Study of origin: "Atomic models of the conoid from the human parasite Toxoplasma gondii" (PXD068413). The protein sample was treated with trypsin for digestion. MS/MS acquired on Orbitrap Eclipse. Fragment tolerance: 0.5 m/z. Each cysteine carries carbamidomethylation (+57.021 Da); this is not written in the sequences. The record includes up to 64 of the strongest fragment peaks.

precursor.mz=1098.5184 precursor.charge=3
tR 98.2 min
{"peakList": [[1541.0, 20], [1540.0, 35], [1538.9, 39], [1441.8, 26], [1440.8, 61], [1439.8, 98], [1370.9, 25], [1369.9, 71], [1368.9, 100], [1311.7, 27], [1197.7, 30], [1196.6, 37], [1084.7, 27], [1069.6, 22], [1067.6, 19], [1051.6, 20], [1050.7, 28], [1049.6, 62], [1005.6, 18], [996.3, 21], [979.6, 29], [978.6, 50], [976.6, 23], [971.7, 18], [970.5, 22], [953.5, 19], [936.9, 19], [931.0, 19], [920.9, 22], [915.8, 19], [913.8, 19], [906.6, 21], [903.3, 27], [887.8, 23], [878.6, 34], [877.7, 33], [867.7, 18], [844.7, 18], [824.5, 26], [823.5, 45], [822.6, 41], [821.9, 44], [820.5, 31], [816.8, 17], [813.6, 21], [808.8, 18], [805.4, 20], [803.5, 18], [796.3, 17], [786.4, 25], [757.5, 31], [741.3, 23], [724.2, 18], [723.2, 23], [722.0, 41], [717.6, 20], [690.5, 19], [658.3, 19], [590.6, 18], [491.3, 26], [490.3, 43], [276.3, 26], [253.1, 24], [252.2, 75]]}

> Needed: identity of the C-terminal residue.
Arginine (R)

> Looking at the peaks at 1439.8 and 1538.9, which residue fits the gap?
Spacing 99.1 -> valine (V), residue mass 99.1.

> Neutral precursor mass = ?
Evaluating 3 × (m/z − 1.00728) gives 3292.533 Da.

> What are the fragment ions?
490.3 (y4), 717.6 (y6), 877.7 (y7), 978.6 (y8), 1049.6 (y9), 1196.6 (y10), 1311.7 (y11), 1368.9 (y12), 1439.8 (y13), 1538.9 (y14), 823.5 (b7), 970.5 (b8), 1069.6 (b9), 722.0 (b12²⁺), 757.5 (b13²⁺), 821.9 (b14²⁺), 878.6 (b15²⁺), 805.4 (b7-H2O), 953.5 (b8-NH3), 276.3 (y2 or b2), 824.5 (b7+i), 979.6 (y8+i), 1050.7 (y9+i), 1197.7 (y10+i), 1369.9 (y12+i), 1440.8 (y13+i), 1540.0 (y14+i)

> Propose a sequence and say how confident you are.
- M[Oxidation]KM[Oxidation]EATVFVEDEAEIVAGDFATCQVTLTR | 0.99

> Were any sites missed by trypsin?
1 in total, after K2.

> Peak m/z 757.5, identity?
At m/z 757.5: b13²⁺, corresponding to the first 13 residues (MKMEATVFVEDEA), charge 2+.

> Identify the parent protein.
DnaJ family Sec63 protein (TGME49_260630, S8F1F1), residues 450 to 478.

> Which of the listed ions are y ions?
y4, y6, y7, y8, y9, y10, y11, y12, y13 and y14.